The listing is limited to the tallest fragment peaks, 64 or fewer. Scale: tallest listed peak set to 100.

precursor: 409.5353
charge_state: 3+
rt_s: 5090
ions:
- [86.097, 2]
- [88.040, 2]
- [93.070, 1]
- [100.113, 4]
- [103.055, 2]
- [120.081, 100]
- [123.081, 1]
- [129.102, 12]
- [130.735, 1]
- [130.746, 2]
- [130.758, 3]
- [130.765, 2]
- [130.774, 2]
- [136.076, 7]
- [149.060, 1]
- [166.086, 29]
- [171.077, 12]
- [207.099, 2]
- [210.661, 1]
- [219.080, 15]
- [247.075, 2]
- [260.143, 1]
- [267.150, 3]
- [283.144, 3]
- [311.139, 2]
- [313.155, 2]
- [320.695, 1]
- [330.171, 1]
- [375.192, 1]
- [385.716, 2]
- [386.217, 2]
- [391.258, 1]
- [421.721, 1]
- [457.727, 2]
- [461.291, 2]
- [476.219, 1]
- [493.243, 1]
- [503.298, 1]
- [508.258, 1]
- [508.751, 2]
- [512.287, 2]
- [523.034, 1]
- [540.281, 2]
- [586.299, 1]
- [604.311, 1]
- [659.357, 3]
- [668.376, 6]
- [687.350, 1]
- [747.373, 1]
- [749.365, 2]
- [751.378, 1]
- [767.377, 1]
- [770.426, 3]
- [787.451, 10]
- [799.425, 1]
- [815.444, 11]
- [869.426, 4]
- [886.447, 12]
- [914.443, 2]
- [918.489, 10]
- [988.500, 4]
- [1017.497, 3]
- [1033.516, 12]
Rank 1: DMKTKYFFF
Confidence: firm
Modifications: none
Calculated mass: 1225.5842 Da
Matched intensity: 57%
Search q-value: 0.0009
Taxon: Homo sapiens
Residues the ladder does not order: D1-M2, K3-T4
Fragment annotation: a1 (88.040), Imm-F (120.081), Imm-Y (136.076), y1 (166.086), a2 (219.080), b2 (247.075), internal-MK (260.143), internal-YF-CO (283.144), internal-YF (311.139), y2 (313.155), b7++ (457.727), b4 (476.219), internal-TKYF (540.281), b5-H2O (586.299), b5 (604.311), b6-H2O (749.365), y5 (751.378), b6 (767.377), a7 (886.447), b7 (914.443)

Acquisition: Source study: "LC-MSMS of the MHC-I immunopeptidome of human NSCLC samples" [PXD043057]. Sample species: Homo sapiens. Sample conditions: material: lung tumor tissue; clinical group: non-small cell lung carcinoma; extract: MHC class I immunoprecipitation (W6/32), eluted peptides. The spectra come from peptides that were not subjected to protease digestion. Note that the instrument was orbitrap.